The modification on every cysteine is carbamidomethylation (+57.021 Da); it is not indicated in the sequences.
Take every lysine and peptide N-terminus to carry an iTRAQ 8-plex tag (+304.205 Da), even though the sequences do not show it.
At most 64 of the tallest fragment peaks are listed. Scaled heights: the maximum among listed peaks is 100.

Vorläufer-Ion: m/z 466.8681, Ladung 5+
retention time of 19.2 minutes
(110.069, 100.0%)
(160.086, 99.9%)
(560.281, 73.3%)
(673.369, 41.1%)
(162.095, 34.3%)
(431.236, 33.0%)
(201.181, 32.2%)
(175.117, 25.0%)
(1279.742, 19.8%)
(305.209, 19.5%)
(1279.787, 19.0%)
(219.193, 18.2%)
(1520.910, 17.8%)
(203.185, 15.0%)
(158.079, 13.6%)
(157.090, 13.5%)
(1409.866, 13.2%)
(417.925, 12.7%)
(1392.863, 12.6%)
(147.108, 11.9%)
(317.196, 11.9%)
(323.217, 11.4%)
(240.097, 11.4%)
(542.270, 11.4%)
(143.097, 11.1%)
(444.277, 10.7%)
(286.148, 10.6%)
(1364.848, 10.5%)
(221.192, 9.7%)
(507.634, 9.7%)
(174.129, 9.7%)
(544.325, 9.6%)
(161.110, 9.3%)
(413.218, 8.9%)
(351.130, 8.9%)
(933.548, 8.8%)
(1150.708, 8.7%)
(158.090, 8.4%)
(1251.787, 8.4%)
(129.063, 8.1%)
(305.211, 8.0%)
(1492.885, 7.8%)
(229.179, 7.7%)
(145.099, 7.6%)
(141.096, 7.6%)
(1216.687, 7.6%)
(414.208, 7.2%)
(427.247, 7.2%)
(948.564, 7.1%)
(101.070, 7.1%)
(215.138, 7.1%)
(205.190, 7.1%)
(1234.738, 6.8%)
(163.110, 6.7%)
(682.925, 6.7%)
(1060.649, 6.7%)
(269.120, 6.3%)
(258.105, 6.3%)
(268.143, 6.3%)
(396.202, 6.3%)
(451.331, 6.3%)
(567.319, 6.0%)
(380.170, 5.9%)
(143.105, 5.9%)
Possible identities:
1. RKQEELQHLEQQR: 99%
Molecular formula: C85[13C]14H168N32[15N]2O30; Calculated mass: 2329.3076 Da; Precursor error: -1.5 ppm; Matched intensity: 41%; Cleavages seen: 8 of 12; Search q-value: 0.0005; Order taken from the database: R1-E4
Fragment ions: Q immonium = 101.070; H immonium = 110.069; y1-NH3 = 158.090; y1 = 175.117; y2-NH3 = 286.148; tag ion = 305.211; y3-NH3 = 414.208; y3 = 431.236; b7^3 = 507.634; y4-H2O = 542.270; y4 = 560.281; y5 = 673.369; b4 = 1150.708; b5 = 1279.742; a6 = 1364.848; b6 = 1392.863; b7 = 1520.910

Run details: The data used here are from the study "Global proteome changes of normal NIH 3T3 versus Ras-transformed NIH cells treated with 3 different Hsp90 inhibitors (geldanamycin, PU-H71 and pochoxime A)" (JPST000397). The sample was prepared from Mus musculus. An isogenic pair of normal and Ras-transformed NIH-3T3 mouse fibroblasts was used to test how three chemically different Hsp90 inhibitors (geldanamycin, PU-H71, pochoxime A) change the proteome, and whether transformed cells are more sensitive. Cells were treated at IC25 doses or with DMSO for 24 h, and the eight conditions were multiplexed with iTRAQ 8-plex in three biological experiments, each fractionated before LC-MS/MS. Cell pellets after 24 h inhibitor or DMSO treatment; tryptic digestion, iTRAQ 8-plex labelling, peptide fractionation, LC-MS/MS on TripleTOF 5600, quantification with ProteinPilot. Digest: trypsin. For these measurements the instrument was TripleTOF 5600.